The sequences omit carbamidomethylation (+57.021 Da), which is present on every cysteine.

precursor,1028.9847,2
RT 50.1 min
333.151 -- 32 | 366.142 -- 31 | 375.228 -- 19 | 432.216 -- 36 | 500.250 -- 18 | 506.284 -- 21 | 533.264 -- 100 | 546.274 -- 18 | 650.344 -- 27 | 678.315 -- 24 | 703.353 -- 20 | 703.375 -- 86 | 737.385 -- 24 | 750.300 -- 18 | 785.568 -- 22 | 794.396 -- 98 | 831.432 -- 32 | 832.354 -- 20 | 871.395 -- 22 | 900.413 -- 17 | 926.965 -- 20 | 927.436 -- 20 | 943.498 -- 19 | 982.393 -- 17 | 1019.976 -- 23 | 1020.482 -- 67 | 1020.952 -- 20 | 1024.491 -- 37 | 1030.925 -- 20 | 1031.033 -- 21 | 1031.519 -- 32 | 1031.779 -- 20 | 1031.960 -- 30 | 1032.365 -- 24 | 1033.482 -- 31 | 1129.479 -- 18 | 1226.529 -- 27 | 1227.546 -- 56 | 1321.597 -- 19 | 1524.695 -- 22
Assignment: GFQVTGLQSDTEGSFQDLK (firm, 99%)
Calculated mass: 2055.9749 Da
Backbone bonds with an ion: 11 of 18
Stretches of unproven order: G1-F2, G6-L7, S9-D10, T11-E12, F15-Q16, D17-K19
Assignments: [(333.151, "b3+"), (375.228, "y3+"), (432.216, "b4+"), (533.264, "b5+"), (650.344, "y5+"), (703.375, "b7+"), (737.385, "y6+"), (794.396, "y7+"), (831.432, "b8+"), (926.965, "y17++"), (1019.976, "parent-H2O++"), (1020.482, "parent-NH3++"), (1024.491, "y9+"), (1033.482, "b10+"), (1226.529, "y11+"), (1524.695, "y14+")]

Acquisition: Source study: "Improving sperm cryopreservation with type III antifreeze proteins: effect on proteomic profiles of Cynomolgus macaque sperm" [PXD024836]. Digestion was done with trypsin. These spectra were measured on timsTOF Pro.